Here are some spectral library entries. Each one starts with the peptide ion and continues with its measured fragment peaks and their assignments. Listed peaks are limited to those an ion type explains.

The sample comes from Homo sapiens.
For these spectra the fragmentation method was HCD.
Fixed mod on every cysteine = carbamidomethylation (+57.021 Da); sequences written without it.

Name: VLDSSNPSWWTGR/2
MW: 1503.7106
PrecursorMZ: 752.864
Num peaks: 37
131.083 1 internal-TG-CO
158.093 1 y1-NH3
159.077 3 internal-TG
159.092 1 Imm-W
175.120 6 y1
185.166 34 a2
201.124 1 internal-LD-CO
202.083 3 internal-SN
203.068 5 internal-DS
213.161 19 b2
229.120 3 internal-LD
232.141 7 y2
316.153 3 internal-LDS
328.188 11 b3
333.190 15 y3
388.186 1 y6-NH3++
404.143 1 internal-DSSN
415.219 3 b4
445.220 3 y7++
484.242 3 b5-H2O
502.250 3 b5
519.270 24 y4
580.271 1 y10-H2O++
598.286 4 b6-H2O
616.297 4 b6
705.351 11 y5
792.386 9 y6
871.421 3 y7-H2O
889.435 100 y7
986.459 3 b9
1003.482 25 y8
1073.483 3 y9-NH3
1090.510 16 y9
1177.543 18 y10
1274.565 3 y11-H2O
1292.571 46 y11
1405.647 3 y12
Confidence in the match: confident

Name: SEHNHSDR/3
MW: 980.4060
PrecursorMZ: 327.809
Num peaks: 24
110.072 91 Imm-H
112.087 3 Imm-R-NH3
158.093 6 y1-NH3
175.120 69 y1
189.087 74 a2
217.083 9 b2
249.099 20 internal-EH-H2O
252.109 32 internal-HN
255.785 24 y6+++
257.622 9 y4++
267.110 7 internal-EH
290.146 10 y2
306.130 18 y5-NH3++
314.645 21 y5++
321.807 24 parent-H2O+++
322.136 20 parent-NH3+++
374.662 34 y6-NH3++
377.178 100 y3
383.174 94 y6++
438.691 39 y7-H2O++
447.695 7 y7++
514.236 48 y4
611.255 18 y5-NH3
628.281 61 y5
Confidence in the match: confident

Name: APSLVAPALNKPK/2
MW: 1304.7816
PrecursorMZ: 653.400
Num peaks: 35
129.102 22 y1-H2O
130.086 4 y1-NH3
141.102 13 a2
147.113 5 y1
169.097 16 b2
228.135 3 a3
238.118 15 b3-H2O
244.165 16 y2
256.128 13 b3
280.164 13 internal-PSL-H2O
282.180 6 internal-PAL
298.178 9 internal-PSL
299.173 5 internal-ALN
341.217 13 a4
351.202 11 b4-H2O
353.218 5 internal-APAL
356.231 3 internal-LNK
369.213 12 b4
384.243 6 y7++
396.224 6 internal-PALN
397.243 4 internal-PSLV
419.759 4 y8++
440.286 17 a5
450.271 3 b5-H2O
468.279 12 b5
486.302 6 y4
524.321 36 internal-PALNK
539.315 15 b6
617.878 11 y12++
670.426 5 y6
767.476 100 y7
838.512 92 y8
937.582 42 y9
1050.660 6 y10
1137.697 17 y11
Confidence in the match: confident